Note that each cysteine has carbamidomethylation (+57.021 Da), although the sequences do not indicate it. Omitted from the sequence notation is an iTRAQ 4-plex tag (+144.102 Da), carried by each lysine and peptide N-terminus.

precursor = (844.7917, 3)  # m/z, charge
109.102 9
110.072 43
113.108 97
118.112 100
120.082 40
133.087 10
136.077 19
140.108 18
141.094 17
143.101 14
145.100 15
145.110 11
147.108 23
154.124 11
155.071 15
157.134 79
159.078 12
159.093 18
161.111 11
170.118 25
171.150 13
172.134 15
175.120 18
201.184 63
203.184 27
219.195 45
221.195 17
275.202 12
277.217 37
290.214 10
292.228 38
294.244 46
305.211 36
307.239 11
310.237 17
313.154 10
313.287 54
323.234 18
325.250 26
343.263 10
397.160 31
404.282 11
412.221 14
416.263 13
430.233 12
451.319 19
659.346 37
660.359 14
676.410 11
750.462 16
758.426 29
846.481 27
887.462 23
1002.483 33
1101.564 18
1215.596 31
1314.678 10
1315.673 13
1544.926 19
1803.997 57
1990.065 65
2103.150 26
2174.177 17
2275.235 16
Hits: {"VEDLSTCNDLIAKHGTALQR as its M+3 isotope": 0.40, "EKEPDNVDLVSELRAENQR as its M+3 isotope": 0.10}
Different peptides fit this precursor.
Observed mass: 2531.353 Da (M+3 peak)
Fragment annotation (best match):
ion	m/z
immonium H	110.072
intact tag	145.110
y1	175.120
y3	416.263
y11++	676.410

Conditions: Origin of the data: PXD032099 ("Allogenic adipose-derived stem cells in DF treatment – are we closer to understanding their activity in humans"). The sample was sourced from Homo sapiens. Sample details: material: wound scraping; clinical group: neuropathic diabetic foot ulcer. Digestion of the proteins employed trypsin. Measured on Q Exactive. Where isotope peaks gave a fragment's charge, it was converted to its singly charged m/z.